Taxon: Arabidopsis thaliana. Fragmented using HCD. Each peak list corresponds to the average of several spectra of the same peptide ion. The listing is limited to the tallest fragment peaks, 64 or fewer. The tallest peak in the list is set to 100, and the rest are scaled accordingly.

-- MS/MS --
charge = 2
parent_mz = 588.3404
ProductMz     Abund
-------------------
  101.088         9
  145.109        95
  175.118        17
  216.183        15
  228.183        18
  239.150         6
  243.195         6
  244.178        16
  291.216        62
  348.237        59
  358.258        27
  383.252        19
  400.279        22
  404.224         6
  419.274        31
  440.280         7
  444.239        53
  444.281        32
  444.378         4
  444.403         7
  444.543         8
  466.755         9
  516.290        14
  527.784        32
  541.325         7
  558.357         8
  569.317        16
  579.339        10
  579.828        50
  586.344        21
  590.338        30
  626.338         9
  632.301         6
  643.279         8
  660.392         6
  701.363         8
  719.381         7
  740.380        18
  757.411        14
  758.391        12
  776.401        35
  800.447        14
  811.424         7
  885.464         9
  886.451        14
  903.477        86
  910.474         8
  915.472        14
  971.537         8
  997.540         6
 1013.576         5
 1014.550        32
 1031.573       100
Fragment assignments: 291.216: y1+, 348.237: y2+, 419.274: y3+, 590.338: y5+, 719.381: y6+, 776.401: y7+, 466.755: y8++, 244.178: b1+, 400.279: b2+, 586.344: b4+, 757.411: b6+, 885.464: b8+, 516.290: y4-NH3+, 758.391: y7-H2O+, 915.472: y8-NH3+, 383.252: b2-NH3+, 569.317: b4-NH3+, 626.338: b5-NH3+, 740.380: b6-NH3+, 811.424: b7-NH3+, 216.183: a1+, 579.339: precursor-H2O++, 579.828: precursor-NH3++, 145.109: tag ion
Top hit: [+144.1021]-VRGEGNAGK[+144.1021] (0.99)
Modified residues: an iTRAQ 4-plex tag on the N-terminus and an iTRAQ 4-plex tag on K9
Formula: C43[13C]6H86N16[15N]2O15
Intensity explained: 52%